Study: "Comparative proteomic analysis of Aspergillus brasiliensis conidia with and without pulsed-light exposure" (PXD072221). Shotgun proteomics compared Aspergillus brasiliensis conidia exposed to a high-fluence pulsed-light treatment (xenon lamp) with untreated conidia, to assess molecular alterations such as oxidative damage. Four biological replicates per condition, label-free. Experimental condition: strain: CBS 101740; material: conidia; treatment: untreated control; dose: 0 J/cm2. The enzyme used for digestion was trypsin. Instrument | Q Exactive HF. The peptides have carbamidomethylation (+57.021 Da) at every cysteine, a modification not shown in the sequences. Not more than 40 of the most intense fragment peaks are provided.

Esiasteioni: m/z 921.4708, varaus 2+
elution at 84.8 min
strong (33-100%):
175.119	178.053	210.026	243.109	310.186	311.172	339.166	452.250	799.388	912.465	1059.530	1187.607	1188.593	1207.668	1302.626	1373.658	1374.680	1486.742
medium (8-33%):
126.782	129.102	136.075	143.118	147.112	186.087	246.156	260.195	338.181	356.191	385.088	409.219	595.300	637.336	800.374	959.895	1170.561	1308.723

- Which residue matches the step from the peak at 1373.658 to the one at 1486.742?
  The gap amounts to 113.084; the matching residue is leucine or isoleucine (L/I) at residue mass 113.084.

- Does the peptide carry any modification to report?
  Nope.

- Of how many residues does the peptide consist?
  The peptide has 16 residues.

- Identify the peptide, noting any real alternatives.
  QGGILADQFIGFWYAR
ID confidence: 0.99
Close rivals: none in contention

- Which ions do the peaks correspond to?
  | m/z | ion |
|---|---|
| 136.075 | Imm-Y |
| 175.119 | y1 |
| 186.087 | b2 |
| 243.109 | b3 |
| 246.156 | y2 |
| 338.181 | b4-H2O |
| 339.166 | b4-NH3 |
| 356.191 | b4 |
| 409.219 | y3 |
| 452.250 | b5-NH3 |
| 595.300 | y4 |
| 637.336 | b7-H2O |
| 799.388 | y6 |
| 912.465 | y7 |
| 1059.530 | y8 |
| 1170.561 | y9-NH3 |
| 1187.607 | y9 |
| 1302.626 | y10 |
| 1373.658 | y11 |
| 1486.742 | y12 |

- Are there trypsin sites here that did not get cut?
  No.

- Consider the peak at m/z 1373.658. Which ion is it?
  The peak at m/z 1373.658 comes from y11, that is, the last 11 residues (ADQFIGFWYAR), charge 1+.

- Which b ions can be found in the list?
  b2, b3 and b4.